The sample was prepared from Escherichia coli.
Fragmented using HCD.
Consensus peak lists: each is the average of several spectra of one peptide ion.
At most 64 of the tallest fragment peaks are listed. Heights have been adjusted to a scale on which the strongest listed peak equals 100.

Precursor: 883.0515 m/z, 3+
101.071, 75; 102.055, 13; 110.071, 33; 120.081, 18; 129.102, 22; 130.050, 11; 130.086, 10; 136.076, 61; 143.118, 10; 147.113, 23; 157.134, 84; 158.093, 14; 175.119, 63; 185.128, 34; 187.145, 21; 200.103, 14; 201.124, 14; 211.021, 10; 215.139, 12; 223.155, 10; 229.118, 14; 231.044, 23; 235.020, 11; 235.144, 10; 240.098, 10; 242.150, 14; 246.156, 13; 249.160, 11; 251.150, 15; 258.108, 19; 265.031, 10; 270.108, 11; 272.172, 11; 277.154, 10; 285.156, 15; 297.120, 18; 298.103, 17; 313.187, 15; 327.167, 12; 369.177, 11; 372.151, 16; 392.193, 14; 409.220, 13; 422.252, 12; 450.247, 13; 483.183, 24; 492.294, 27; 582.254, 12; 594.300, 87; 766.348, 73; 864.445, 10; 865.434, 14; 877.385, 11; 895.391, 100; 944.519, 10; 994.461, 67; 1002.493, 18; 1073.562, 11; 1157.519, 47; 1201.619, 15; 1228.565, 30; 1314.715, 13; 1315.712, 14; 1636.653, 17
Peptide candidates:
1) ALQGEQGVVEC[+305.0682]AYVEGDGQYAR (99%)
Modified residues: glutathionylation on C11 | Molecular formula: C109H167N31O42S2 | Share of listed intensity explained: 62% | Cleavages seen: 11 of 21 | Protein's organism: Escherichia coli
Ions assigned:
y1: 175.119
y2: 246.156
y3: 409.220
y5: 594.300
y7: 766.348
y8: 895.391
y9: 994.461
y10: 1157.519
y11: 1228.565
b2: 185.128
b3: 313.187
y1-NH3: 158.093
y3-NH3: 392.193
b9-NH3: 865.434
a2: 157.134
int. VE-CO: 201.124
int. VE: 229.118
int. EQ-H2O: 240.098
int. LQ: 242.150
int. EQ: 258.108
int. QGV: 285.156
int. GEQG: 372.151
immonium Q: 101.071
immonium E: 102.055
immonium Y: 136.076